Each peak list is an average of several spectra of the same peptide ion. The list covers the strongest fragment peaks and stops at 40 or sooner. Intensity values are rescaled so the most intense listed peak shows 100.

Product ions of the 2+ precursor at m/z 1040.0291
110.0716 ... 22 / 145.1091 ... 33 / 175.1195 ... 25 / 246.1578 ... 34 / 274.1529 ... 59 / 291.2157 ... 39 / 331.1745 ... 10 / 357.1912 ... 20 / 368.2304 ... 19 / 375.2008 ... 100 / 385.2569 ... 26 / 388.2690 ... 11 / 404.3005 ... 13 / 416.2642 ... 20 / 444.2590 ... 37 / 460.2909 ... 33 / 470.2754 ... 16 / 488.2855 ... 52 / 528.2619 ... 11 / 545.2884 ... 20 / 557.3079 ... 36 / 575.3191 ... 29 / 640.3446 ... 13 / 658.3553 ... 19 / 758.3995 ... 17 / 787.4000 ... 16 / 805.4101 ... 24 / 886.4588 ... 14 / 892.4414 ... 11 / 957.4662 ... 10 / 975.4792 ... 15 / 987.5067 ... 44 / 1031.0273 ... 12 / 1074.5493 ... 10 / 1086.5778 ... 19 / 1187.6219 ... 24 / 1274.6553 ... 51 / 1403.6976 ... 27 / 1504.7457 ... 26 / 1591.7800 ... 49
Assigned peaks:
145.1091	tag ion
175.1195	y1
246.1578	a1
274.1529	b1
357.1912	b2-H2O
368.2304	y3-NH3
375.2008	b2
385.2569	y3
460.2909	a3
470.2754	b3-H2O
488.2855	b3
528.2619	y4-NH3
545.2884	y4
557.3079	b4-H2O
575.3191	b4
658.3553	b5-H2O
758.3995	y6
787.4000	b6-H2O
805.4101	b6
886.4588	y7
892.4414	b7
975.4792	b8-H2O
987.5067	y8
1031.0273	parent-H2O 2+
1074.5493	b9-H2O
1086.5778	y9
1187.6219	y10
1274.6553	y11
1403.6976	y12
1504.7457	y13
1591.7800	y14
Suggested sequence: [iTRAQ4plex]-ETISTESTVTQNVC[Carbamidomethyl]PLR [99%]
Mods: an iTRAQ 4-plex tag on the N-terminus and carbamidomethylation on C14
Molecular formula: C83[13C]3H147N24[15N]O32S
Theoretical neutral mass: 2078.0436 Da
Share of listed intensity explained: 84%

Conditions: The sample derives from Plasmodium falciparum. MS2 fragmentation method: HCD.